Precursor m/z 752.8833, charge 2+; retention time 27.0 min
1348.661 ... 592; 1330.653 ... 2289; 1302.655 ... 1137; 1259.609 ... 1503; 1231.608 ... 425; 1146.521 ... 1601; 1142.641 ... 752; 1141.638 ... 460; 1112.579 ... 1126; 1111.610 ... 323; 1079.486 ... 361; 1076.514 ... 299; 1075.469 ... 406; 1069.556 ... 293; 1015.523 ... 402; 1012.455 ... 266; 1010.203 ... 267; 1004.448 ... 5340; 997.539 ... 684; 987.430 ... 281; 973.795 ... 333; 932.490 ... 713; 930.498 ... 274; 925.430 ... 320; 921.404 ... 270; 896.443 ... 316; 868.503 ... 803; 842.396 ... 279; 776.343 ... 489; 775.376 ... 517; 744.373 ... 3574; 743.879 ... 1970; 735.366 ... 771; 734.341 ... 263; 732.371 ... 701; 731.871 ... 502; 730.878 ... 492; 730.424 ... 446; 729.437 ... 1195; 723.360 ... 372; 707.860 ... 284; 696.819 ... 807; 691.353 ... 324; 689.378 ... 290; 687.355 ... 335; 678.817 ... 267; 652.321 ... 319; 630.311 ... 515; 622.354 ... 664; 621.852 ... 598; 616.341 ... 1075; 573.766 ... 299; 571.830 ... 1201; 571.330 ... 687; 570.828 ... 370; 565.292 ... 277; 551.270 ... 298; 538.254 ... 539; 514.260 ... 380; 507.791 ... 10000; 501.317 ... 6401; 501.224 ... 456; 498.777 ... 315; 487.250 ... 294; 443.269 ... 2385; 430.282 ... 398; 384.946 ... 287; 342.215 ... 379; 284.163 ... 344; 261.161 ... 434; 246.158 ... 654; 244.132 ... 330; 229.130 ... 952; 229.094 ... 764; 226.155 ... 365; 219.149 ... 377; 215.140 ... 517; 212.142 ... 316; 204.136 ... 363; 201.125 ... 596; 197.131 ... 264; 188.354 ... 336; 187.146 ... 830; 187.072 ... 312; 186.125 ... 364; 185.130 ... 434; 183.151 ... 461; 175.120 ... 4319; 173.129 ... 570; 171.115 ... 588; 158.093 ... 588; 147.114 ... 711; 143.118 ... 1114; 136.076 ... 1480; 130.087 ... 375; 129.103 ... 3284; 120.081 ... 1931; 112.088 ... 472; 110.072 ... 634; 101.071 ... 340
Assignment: GGNFDERLDAALAR
Probability correct: 0.99
Molecular formula: C63H101N21O22
Monoisotopic mass: 1503.7430 Da
Error: +6.0 ppm
Cleavages seen: 10 of 13
Precursor neutral mass: 1503.752 Da
Residues the ladder does not order: G1-N3, F4-D5
Annotation: [(507.791, "y9^2"), (501.317, "y5"), (1004.448, "b9"), (175.120, "y1"), (744.373, "precursor-17^2"), (443.269, "y8^2"), (1330.653, "b13"), (743.879, "precursor-18^2"), (120.081, "immonium F"), (1146.521, "b11"), (1259.609, "b12"), (729.437, "y7"), (1302.655, "a13"), (1112.579, "y10-17"), (616.341, "y6"), (229.130, "y2-17"), (868.503, "y8-17"), (229.094, "b3"), (997.539, "y9-17"), (246.158, "y2"), (158.093, "y1-17"), (538.254, "b10^2"), (630.311, "b12^2"), (776.343, "b7"), (112.088, "immonium R-17"), (185.130, "internal-AL"), (1231.608, "a12"), (1075.469, "b10"), (430.282, "y4"), (342.215, "y3-17"), (687.355, "y12-17^2"), (498.777, "y9-18^2"), (187.072, "internal-DA"), (573.766, "b11^2"), (987.430, "b9-17")]

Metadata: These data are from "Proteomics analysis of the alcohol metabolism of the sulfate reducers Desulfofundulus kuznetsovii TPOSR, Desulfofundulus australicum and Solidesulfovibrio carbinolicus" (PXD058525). Conditions of this sample: material: cells; genotype: wild type; treatment: electron donor: methanol; dose: 20 mM; medium: sulfate basal medium with cobalt and vitamin B12; time: mid-exponential phase. Proteins were subjected to digestion with trypsin. Fragmentation: HCD; instrument: Orbitrap Exploris 480.